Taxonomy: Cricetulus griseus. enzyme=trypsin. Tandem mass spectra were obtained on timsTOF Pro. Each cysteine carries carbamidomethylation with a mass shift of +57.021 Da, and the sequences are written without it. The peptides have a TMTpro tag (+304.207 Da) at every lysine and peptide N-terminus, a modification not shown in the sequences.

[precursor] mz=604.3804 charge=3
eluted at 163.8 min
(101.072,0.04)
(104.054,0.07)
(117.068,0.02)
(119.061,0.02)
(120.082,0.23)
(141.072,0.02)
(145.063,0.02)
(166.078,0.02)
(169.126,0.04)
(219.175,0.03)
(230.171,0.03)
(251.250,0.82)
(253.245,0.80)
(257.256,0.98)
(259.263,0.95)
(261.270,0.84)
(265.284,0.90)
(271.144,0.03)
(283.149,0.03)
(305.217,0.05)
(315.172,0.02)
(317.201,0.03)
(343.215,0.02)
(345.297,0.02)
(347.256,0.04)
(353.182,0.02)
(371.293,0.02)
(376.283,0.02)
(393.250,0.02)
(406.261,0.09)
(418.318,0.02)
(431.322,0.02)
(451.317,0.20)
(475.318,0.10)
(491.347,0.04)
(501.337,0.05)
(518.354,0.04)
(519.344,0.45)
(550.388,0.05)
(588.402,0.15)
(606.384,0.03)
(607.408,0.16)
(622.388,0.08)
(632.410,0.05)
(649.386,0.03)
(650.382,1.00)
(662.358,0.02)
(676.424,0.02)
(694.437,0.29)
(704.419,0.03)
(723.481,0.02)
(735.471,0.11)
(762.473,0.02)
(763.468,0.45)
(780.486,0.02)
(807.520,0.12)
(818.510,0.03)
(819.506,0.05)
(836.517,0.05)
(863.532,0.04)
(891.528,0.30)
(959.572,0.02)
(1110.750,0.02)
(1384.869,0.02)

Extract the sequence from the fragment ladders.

Precursor record: m/z 604.3804 | charge 3+ | neutral mass 1810.119 Da.

y ions in order from the C-terminus, measured from water plus a proton (19.018):
y1 451.317: +432.299 = K(+304.21)
y2 550.388: +99.071 = V
y3 607.408: +57.020 = G
y4 694.437: +87.029 = S
y5 807.520: +113.083 = L/I
Step from the last y ion to MH+: 1003.61 = a stretch that the mass alone does not identify

b series, read from the N-terminus, starting from a proton (1.007):
b1 406.261: +405.254 = T with the terminal +304.21
b2 519.344: +113.083 = L/I
b3 650.382: +131.038 = M
b4 763.468: +113.086 = L/I
b5 891.528: +128.060 = Q

Given the precursor mass, the b ion at 891.528 and the y ion at 807.520 break bonds that are 113.09 apart: L/I

The peptide in the match is TLMIQLLSGVK, at 1810.125 Da by calculation. The masses do not tell L from I, so that choice is not read from the ladders.

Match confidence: 99%
Fragment assignments:
m/z 451.317: y1
m/z 550.388: y2
m/z 607.408: y3
m/z 694.437: y4
m/z 807.520: y5
m/z 406.261: b1
m/z 519.344: b2
m/z 650.382: b3
m/z 763.468: b4
m/z 891.528: b5
m/z 676.424: y4-H2O
m/z 501.337: b2-H2O
m/z 491.347: a2
m/z 622.388: a3
m/z 735.471: a4
m/z 863.532: a5
m/z 101.072: Imm-Q
m/z 104.054: Imm-M